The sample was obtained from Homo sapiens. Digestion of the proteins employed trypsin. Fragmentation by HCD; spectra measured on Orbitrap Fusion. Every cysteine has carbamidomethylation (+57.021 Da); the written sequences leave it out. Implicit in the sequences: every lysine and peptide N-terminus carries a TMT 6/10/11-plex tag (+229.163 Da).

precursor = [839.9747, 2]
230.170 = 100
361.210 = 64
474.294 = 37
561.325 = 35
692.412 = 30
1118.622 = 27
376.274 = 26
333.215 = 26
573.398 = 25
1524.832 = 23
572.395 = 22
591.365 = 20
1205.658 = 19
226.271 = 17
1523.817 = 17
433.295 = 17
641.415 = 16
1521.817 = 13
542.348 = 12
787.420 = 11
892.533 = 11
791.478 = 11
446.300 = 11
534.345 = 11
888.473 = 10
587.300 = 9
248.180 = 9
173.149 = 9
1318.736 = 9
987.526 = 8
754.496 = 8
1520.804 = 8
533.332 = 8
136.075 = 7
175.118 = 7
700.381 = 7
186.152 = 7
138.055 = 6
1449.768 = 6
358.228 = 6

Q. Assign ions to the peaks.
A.
- y1, 376.274
- y2, 433.295
- y3, 534.345
- y4, 591.365
- y5, 692.412
- y6, 791.478
- y7, 892.533
- y9, 1118.622
- y10, 1205.658
- y11, 1318.736
- b1, 361.210
- b2, 474.294
- b3, 561.325
- b5, 787.420
- b6, 888.473
- b7, 987.526
- a1, 333.215
- a2, 446.300
- a3, 533.332
- cleaved tag, 230.170

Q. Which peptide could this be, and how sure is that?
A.
#1 MISPETVTGTGK (firm)